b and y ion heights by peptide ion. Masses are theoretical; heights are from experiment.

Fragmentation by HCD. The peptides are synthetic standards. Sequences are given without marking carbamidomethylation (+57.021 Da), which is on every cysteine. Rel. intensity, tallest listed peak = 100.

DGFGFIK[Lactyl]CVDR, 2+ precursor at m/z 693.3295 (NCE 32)
173.06: 17 b2
175.12: 100 y1
290.15: 31 y2
320.12: 34 b3
377.15: 49 b4
389.21: 19 y3
499.23: 1 b8++
524.21: 23 b5
533.77: 6 y8++
548.76: 1 b9++
635.82: 5 y10++
637.30: 3 b6
749.36: 1 y5
837.41: 1 b7
1066.54: 50 y8
1270.62: 4 y10

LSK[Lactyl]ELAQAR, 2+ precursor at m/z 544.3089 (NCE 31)
175.12: 63 y1
201.12: 38 b2
246.16: 12 y2
374.21: 19 y3
401.24: 3 b3
444.25: 33 y7++
445.25: 46 y4
457.25: 3 b8++
487.77: 17 y8++
530.28: 12 b4
558.34: 77 y5
643.37: 1 b5
687.38: 100 y6
714.40: 1 b6
887.49: 39 y7
974.53: 29 y8

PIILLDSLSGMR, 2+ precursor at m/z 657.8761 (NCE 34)
175.12: 26 y1
211.14: 100 b2
324.23: 50 b3
363.18: 4 y3
437.31: 14 b4
450.21: 7 y4
496.27: 10 y9++
563.30: 6 y5
609.35: 2 y11++
650.33: 46 y6
765.36: 50 y7
878.44: 68 y8
991.52: 80 y9
1104.61: 98 y10
1217.69: 11 y11

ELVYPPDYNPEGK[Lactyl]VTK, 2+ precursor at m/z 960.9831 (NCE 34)
147.11: 10 y1
243.13: 100 b2
248.16: 17 y2
342.20: 27 b3
347.23: 5 y3
547.34: 4 y4
604.37: 10 y5
660.33: 9 y11++
708.85: 68 y12++
733.41: 2 y6
830.46: 35 y7
1107.57: 13 y9
1222.59: 8 y10
1319.65: 29 y11
1416.70: 60 y12
1579.76: 4 y13

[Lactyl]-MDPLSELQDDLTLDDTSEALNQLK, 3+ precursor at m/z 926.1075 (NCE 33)
147.11: 19 y1
260.20: 22 y2
388.26: 18 y3
502.30: 75 y4
615.38: 46 y5
673.84: 1 y12++
686.42: 55 y6
815.46: 36 y7
902.49: 62 y8
1003.54: 39 y9
1016.51: 1 y18++
1118.57: 52 y10
1229.61: 5 y22++
1233.60: 100 y11
1346.68: 44 y12
1447.73: 43 y13
1560.81: 7 y14
1675.84: 5 y15
1790.87: 7 y16
1918.92: 3 y17

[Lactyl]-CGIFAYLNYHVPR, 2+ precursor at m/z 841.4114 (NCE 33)
175.12: 17 y1
272.17: 54 y2
290.08: 17 b2
371.24: 17 y3
393.21: 2 y6++
449.75: 4 y7++
508.30: 16 y4
531.28: 7 y8++
566.80: 4 y9++
640.33: 8 y10++
671.36: 14 y5
785.41: 38 y6
898.49: 40 y7
1061.55: 67 y8
1132.59: 72 y9
1279.66: 100 y10
1392.74: 2 y11
1449.76: 7 y12

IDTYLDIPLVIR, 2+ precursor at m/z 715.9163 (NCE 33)
175.12: 37 y1
229.12: 47 b2
288.20: 14 y2
330.17: 28 b3
493.23: 13 b4
500.36: 3 y4
597.41: 90 y5
710.49: 71 y6
721.34: 4 b6
825.52: 100 y7
938.60: 75 y8
1101.67: 32 y9
1202.71: 20 y10
1317.74: 17 y11

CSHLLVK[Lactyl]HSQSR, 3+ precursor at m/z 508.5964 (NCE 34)
175.12: 25 y1
262.15: 7 y2
307.65: 23 y5++
390.21: 18 y3
407.71: 23 y6++
457.25: 16 y7++
477.24: 100 y4
513.79: 21 y8++
570.33: 17 y9++
614.30: 74 y5
638.86: 16 y10++
682.38: 9 y11++
814.42: 32 y6
913.48: 18 y7
1026.57: 15 y8
1139.65: 8 y9

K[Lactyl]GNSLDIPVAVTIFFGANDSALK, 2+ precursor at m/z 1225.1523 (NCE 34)
147.11: 9 y1
258.14: 35 b2
260.20: 11 y2
331.23: 9 y3
372.19: 71 b3
418.27: 32 y4
459.22: 42 b4
533.29: 14 y5
572.30: 20 b5
647.34: 47 y6
687.33: 60 b6
718.37: 26 y7
775.39: 69 y8
800.41: 13 b7
922.46: 62 y9
1069.53: 70 y10
1182.62: 18 y11
1283.66: 49 y12
1382.73: 19 y13
1453.77: 31 y14
1552.84: 7 y15
1649.89: 100 y16

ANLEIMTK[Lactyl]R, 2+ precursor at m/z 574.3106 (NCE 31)
175.12: 21 y1
186.09: 100 b2
299.17: 32 b3
304.17: 1 y4++
360.71: 2 y5++
375.24: 8 y2
428.21: 15 b4
476.28: 28 y3
481.77: 1 y7++
487.25: 1 b8++
541.30: 2 b5
607.32: 78 y4
672.34: 1 b6
720.41: 91 y5
849.45: 69 y6
962.53: 28 y7
1076.58: 1 y8

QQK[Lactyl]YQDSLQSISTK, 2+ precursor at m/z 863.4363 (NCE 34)
147.11: 86 y1
257.12: 55 b2
335.19: 100 y3
457.24: 23 b3
535.31: 62 y5
663.37: 31 y6
776.45: 25 y7
978.51: 29 y9
1106.57: 44 y10
1269.63: 76 y11

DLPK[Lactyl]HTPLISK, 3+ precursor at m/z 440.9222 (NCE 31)
147.11: 34 y1
229.12: 26 b2
234.14: 43 y2
279.19: 11 y5++
329.71: 1 y6++
347.23: 13 y3
398.24: 8 y7++
460.31: 4 y4
498.30: 15 y8++
526.29: 1 b4
546.82: 100 y9++
557.37: 30 y5
658.41: 10 y6
663.35: 1 b5
764.39: 1 b6
795.47: 26 y7
995.59: 3 y8